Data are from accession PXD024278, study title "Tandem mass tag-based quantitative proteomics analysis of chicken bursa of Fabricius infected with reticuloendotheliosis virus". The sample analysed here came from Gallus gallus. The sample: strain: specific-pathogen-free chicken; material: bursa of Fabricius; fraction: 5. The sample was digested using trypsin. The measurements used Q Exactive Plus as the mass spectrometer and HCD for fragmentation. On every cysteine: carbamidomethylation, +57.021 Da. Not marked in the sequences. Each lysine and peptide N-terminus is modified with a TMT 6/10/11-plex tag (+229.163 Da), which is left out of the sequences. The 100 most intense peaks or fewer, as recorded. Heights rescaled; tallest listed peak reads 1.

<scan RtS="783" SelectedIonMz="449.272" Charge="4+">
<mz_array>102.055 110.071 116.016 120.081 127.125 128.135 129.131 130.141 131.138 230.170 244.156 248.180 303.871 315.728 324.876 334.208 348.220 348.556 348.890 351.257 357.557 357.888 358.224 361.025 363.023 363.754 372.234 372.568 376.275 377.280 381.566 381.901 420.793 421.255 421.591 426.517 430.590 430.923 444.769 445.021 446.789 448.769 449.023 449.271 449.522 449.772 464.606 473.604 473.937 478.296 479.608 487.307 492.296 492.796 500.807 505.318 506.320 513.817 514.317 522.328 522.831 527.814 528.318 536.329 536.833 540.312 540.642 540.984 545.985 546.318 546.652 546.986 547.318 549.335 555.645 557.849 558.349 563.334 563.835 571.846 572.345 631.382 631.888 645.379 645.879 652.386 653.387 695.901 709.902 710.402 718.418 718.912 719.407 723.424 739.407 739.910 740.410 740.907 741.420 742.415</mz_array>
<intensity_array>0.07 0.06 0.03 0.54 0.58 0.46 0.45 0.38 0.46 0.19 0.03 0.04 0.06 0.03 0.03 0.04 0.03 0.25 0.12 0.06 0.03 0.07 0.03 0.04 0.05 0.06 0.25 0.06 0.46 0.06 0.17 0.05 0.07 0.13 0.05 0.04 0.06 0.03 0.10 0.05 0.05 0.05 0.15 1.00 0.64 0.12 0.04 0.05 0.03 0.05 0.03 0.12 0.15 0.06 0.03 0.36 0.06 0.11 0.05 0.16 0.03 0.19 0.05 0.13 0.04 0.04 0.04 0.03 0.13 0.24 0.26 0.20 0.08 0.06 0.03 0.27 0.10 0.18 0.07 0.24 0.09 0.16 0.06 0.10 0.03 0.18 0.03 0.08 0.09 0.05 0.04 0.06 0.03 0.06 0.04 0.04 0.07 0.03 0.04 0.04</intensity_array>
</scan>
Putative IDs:
1. KRPCAAFEK (99%)
Chemical formula: C72[13C]12H139N18[15N]3O19S
Monoisotopic mass: 1793.0590 Da
Observed mass: 1793.059 Da
Residues the ladder does not order: K1-P3
Fragment matches: precursor(4+) (449.271); precursor(4+) iso1 (449.522); tag reporter (127.125); immonium F (120.081); tag reporter (131.138); tag reporter (128.135); y1 (376.275); tag reporter (129.131); tag reporter (130.141); y2 (505.318); b6(2+) (571.846); cleaved tag (230.170); b5-NH3(2+) (527.814); y3 (652.386); b6-NH3(2+) (563.334); b6(3+) (381.566); b4-NH3(2+) (492.296); b5(2+) (536.329); precursor(4+) iso2 (449.772); y2-H2O (487.307); precursor-H2O(4+) (444.769); b7(2+) (645.379); b6(2+) iso1 (572.345); b8(2+) (709.902); b6-NH3(2+) iso1 (563.835); b5(3+) (357.888); b3(2+) (420.793); immonium E (102.055); b4-NH3(2+) iso1 (492.796); y2 iso1 (506.320); b7(3+) (430.590); y1 iso1 (377.280); y4 (723.424); b2-NH3(2+) (363.754); b6(3+) iso1 (381.901); precursor-H2O(4+) iso1 (445.021); b5-NH3(2+) iso1 (528.318); b8(2+) iso1 (710.402); b8(3+) (473.604); b4(3+) (334.208); b5(2+) iso1 (536.833); y2-H2O(2+) (244.156); y3 iso1 (653.387); b5(3+) iso1 (358.224); b7(3+) iso1 (430.923); b8(3+) iso1 (473.937); b4(2+) (500.807); b7(2+) iso1 (645.879)